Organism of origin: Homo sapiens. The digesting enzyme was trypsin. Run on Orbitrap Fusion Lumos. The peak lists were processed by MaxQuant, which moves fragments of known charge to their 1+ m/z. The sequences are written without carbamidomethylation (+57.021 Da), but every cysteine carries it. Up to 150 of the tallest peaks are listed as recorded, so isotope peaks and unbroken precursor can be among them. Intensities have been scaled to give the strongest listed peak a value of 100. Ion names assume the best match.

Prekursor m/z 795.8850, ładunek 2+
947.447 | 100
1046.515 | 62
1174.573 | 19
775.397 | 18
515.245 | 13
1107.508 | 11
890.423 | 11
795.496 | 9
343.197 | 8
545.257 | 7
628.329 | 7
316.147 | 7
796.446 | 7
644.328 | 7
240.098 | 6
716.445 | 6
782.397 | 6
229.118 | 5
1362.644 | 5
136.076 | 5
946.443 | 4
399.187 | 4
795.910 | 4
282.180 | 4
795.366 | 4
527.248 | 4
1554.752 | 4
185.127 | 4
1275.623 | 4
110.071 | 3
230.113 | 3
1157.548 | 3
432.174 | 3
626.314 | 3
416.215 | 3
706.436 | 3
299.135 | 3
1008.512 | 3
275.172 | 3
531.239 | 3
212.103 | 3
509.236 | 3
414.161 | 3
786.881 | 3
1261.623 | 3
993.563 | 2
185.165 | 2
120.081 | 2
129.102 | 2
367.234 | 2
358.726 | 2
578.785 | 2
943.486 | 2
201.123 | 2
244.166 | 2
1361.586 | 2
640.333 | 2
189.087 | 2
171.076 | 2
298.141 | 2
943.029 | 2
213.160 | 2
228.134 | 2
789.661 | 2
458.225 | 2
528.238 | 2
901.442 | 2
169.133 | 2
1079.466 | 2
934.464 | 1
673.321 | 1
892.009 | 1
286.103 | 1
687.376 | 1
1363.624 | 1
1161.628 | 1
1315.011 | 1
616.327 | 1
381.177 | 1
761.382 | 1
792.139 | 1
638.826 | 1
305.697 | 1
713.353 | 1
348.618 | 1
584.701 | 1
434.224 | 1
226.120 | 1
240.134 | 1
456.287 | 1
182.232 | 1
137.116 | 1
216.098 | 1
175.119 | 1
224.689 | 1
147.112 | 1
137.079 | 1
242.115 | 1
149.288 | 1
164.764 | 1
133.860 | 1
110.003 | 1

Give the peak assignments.
y1 +R(+10) = 185.127, y3 +SA = 343.197, y4 +D = 458.225, y5 +G = 515.245, y6 +L = 628.329, y7 +F = 775.397, y8 +D = 890.423, y9 +G = 947.447, y10 +V = 1046.515, y11 +Q = 1174.573, y12 +T = 1275.623, y13 +S = 1362.644, b2 +LD = 229.118, b3 +S = 316.147, b5 +TQ = 545.257, b6 +V = 644.328, y11-NH3 = 1157.548, y11-H2O(2+) = 578.785, y13-NH3(2+) = 673.321, b3-H2O = 298.141, b4-H2O = 399.187, b5-H2O = 527.248, b6-H2O = 626.314, a2 = 201.123, a6 = 616.327, parent-H2O(2+) = 786.881, internal ST-H2O = 171.076, internal ST = 189.087, internal TQ-H2O = 212.103, internal QV = 228.134, internal TQ = 230.113, internal STQV = 416.215, internal DSTQ = 432.174, imm(F) = 120.081

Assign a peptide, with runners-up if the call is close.
LDSTQVGDFLGDSAR(+10), probability 99%

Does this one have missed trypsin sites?
Zero missed sites.